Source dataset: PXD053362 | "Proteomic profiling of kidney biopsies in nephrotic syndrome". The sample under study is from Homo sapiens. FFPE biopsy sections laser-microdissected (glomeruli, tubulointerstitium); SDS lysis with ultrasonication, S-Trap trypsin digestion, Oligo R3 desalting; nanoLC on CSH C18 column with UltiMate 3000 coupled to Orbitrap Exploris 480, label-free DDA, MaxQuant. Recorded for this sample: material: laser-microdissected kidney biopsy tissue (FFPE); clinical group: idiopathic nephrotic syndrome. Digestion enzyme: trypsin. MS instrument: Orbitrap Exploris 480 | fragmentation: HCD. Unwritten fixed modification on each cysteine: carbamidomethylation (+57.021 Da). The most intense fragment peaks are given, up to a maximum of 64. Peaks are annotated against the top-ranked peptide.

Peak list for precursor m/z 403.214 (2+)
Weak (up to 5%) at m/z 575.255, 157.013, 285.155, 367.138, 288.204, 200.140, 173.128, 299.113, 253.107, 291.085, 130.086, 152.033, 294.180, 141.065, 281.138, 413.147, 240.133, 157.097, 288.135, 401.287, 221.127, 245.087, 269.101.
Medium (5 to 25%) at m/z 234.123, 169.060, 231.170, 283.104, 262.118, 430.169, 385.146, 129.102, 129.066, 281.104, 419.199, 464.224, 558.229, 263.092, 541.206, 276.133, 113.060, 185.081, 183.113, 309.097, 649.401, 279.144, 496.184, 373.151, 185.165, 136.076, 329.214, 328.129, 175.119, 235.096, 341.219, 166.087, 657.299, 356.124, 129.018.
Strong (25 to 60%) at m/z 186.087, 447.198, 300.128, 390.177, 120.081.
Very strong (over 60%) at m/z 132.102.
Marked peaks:
132.102	y1
231.170	y2
186.087	b2
300.128	b3
447.198	b4
575.255	b5
341.219	y3-H2O
169.060	b2-NH3
283.104	b3-NH3
430.169	b4-NH3
558.229	b5-NH3
657.299	b6-NH3
234.123	internal NF-CO
262.118	internal NF
276.133	internal FQ
390.177	internal QNF
120.081	imm. F
Top candidate: GQNFQVL (confidence 95%)
Calculated monoisotopic mass: 804.4130 Da; Matched intensity: 57%; Neutral mass: 804.413 Da; Order not shown by the fragments: G1-Q2